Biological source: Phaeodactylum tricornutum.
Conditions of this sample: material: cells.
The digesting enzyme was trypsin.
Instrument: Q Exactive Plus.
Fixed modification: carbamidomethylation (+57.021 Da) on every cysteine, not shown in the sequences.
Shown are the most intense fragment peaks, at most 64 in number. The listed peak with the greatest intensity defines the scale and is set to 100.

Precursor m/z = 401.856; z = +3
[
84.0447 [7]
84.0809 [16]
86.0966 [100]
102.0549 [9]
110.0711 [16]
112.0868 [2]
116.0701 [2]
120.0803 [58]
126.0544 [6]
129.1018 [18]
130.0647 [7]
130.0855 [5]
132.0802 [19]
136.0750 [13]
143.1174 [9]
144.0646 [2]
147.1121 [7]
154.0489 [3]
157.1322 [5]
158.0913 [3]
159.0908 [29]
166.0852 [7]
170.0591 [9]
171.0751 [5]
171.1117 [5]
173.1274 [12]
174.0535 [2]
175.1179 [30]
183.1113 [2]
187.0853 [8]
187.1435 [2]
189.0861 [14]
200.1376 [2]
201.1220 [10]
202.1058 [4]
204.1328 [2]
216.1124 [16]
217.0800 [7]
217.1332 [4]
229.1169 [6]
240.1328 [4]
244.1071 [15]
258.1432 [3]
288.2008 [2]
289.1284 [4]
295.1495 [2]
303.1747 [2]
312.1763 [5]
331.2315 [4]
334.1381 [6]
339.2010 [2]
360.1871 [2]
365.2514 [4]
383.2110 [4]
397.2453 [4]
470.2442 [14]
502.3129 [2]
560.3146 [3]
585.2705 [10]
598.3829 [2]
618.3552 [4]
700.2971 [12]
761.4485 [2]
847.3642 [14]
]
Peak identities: 86.0966 imm L/I | 120.0803 imm F | 175.1179 y1 | 159.0908 imm W | 110.0711 imm H | 216.1124 GW-CO internal | 244.1071 GW internal | 470.2442 y4 | 847.3642 y7 | 700.2971 y6 | 585.2705 y5 | 143.1174 a2 | 312.1763 y2 | 171.1117 b2 | 383.2110 y3 | 158.0913 y1-NH3 | 112.0868 imm R-NH3 | 295.1495 y2-NH3
First choice: LGWFDDSAHR [99%]
Mods: none | Elemental formula: C54H74N16O16 | Calculated monoisotopic mass: 1202.5469 Da | Cleavages seen: 8 of 9 | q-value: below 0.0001 | From protein: Importin N-terminal domain-containing protein (PTTT1_LOCUS28825, A0A8J9SYH6) | Residues: 123-132 | Species: Phaeodactylum tricornutum | Observed mass: 1202.546 Da